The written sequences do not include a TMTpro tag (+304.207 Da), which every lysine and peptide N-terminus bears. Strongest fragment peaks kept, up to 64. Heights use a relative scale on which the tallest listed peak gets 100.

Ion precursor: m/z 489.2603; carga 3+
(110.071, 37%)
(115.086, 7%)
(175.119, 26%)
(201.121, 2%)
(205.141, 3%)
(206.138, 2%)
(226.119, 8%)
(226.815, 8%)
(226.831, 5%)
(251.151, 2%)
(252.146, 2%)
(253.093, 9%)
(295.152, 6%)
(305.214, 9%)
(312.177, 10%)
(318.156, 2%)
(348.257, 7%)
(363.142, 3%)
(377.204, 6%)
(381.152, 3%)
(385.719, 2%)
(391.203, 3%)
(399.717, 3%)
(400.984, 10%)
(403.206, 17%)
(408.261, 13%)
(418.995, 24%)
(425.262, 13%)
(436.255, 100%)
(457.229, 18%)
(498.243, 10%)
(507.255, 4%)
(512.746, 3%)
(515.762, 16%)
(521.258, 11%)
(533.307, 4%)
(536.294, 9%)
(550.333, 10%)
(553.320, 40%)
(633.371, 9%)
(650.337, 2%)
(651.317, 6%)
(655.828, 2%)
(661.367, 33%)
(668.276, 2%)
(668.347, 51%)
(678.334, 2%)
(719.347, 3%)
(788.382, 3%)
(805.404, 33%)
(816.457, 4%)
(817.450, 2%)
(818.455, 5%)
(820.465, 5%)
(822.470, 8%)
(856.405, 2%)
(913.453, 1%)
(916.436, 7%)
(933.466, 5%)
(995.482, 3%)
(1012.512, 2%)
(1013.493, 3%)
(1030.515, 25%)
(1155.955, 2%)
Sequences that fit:
1) MPQHDQLHR (almost certain, 99%)
Monoisotopic mass: 1464.7581 Da
Error: +0.7 ppm
Cleavages seen: 8 of 8
Measured neutral mass: 1464.759 Da
Order taken from the database: none
Fragment assignments: 110.071 (imm H) | 175.119 (y1) | 226.119 (int(PQ)) | 251.151 (int(LH)) | 253.093 (int(HD)) | 295.152 (y2-NH3) | 305.214 (whole tag) | 312.177 (y2) | 381.152 (int(QHD)) | 391.203 (b4-NH3++) | 399.717 (b4++) | 403.206 (y6++) | 408.261 (a1) | 425.262 (y3) | 436.255 (b1) | 457.229 (b5++) | 512.746 (b6-NH3++) | 515.762 (y8++) | 521.258 (b6++) | 533.307 (b2) | 536.294 (y4-NH3) | 553.320 (y4) | 633.371 (a3) | 650.337 (y5-H2O) | 651.317 (y5-NH3) | 661.367 (b3) | 668.347 (y5) | 719.347 (int(PQHDQL)) | 788.382 (y6-NH3) | 805.404 (y6) | 913.453 (b5) | 916.436 (y7-NH3) | 933.466 (y7) | 1012.512 (y8-H2O) | 1013.493 (y8-NH3) | 1030.515 (y8)

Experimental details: The protease here was trypsin. Spectra from Orbitrap Fusion Lumos.